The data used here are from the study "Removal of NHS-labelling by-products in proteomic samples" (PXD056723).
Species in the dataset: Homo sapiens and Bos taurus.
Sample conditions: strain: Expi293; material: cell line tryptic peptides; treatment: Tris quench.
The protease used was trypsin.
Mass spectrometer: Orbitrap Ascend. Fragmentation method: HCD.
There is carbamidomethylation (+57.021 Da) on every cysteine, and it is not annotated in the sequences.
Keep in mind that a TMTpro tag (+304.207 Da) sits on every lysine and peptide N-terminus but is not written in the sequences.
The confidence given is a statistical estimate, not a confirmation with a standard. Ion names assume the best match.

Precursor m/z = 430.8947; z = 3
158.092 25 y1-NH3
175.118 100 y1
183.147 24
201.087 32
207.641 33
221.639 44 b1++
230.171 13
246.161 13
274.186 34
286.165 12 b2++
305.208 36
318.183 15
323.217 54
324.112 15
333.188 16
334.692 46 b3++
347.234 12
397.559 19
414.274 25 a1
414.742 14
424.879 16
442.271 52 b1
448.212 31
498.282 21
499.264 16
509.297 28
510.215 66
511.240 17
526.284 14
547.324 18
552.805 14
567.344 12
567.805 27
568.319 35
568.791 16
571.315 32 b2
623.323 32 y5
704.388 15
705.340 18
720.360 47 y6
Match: HEPIGYDR [moderate]
Measured neutral mass: 1289.662 Da